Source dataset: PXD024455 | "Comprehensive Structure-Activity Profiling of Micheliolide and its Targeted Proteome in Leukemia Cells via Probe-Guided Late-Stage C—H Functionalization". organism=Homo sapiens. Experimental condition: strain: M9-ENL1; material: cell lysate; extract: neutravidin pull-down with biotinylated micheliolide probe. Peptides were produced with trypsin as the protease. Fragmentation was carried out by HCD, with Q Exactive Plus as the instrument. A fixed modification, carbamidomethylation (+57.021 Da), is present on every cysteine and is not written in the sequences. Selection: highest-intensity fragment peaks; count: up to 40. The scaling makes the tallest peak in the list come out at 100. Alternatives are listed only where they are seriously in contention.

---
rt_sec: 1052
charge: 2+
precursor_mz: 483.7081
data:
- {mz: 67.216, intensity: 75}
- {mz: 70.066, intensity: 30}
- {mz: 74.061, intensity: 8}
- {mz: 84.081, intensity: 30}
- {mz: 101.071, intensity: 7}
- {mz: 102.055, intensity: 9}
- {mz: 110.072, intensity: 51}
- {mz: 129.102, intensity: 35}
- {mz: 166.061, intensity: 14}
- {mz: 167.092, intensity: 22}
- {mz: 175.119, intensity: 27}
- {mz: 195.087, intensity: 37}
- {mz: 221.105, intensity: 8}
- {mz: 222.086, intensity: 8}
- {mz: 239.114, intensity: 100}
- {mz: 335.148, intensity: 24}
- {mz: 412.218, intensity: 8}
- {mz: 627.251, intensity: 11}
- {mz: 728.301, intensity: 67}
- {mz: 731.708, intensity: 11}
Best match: THTYECR (99%)
Modifications: only the fixed ones
Chemical formula: C39H59N13O14S
Error: -0.9 ppm
Intensity explained: 52%
Cleavages seen: 4 of 6
Protein match: DNA-directed RNA polymerase II subunit RPB2 (POLR2B, P30876)
Position in protein: 1132-1138
Organism: Homo sapiens
Measured neutral mass: 965.402 Da
What each peak is: a_1+ (74.061) | E immonium (102.055) | H immonium (110.072) | y_1+ (175.119) | b_2-H2O+ (221.105) | b_2+ (239.114) | y_2+ (335.148) | y_4+ (627.251) | y_5+ (728.301)